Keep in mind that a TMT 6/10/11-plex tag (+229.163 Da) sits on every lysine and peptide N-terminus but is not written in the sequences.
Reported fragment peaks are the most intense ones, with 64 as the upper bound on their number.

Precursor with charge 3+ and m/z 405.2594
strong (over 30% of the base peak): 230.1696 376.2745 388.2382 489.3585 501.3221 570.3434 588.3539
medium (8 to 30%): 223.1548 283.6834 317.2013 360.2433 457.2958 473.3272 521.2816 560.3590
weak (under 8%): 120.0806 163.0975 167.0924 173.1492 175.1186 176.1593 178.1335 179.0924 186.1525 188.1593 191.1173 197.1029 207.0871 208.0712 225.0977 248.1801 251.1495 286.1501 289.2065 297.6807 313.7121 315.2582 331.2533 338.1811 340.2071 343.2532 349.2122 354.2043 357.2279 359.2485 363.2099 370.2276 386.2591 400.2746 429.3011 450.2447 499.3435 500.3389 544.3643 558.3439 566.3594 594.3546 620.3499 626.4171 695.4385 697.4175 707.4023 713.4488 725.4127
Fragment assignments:
mz,ion
376.2745,y1
489.3585,y2
626.4171,y3
313.7121,y3(2+)
713.4488,y4
357.2279,y4(2+)
317.2013,b1
388.2382,b2
501.3221,b3
588.3539,b4
725.4127,b5
363.2099,b5(2+)
359.2485,y1-NH3
695.4385,y4-H2O
370.2276,b2-H2O
570.3434,b4-H2O
707.4023,b5-H2O
354.2043,b5-H2O(2+)
289.2065,a1
360.2433,a2
473.3272,a3
560.3590,a4
697.4175,a5
197.1029,internal-SH-CO
207.0871,internal-SH-H2O
223.1548,internal-HI-CO
225.0977,internal-SH
251.1495,internal-HI
338.1811,internal-LSH
230.1696,intact tag
Suggested sequence: SALSHIK
P(correct): 0.80
Other possibilities: SALSHLK, 0.20

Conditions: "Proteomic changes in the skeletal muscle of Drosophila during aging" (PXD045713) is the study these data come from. In terms of species, the sample is from Drosophila melanogaster. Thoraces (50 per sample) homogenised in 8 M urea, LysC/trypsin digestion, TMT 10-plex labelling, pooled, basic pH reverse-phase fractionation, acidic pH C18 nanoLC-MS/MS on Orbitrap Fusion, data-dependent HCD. Conditions of this sample: run type: fraction series; strain: w1118; material: thorax (skeletal muscle), male; mixed conditions: age 1 week and 8 weeks; fraction: 3. Proteolytic enzyme: trypsin. Run on Orbitrap Fusion, fragmented with HCD.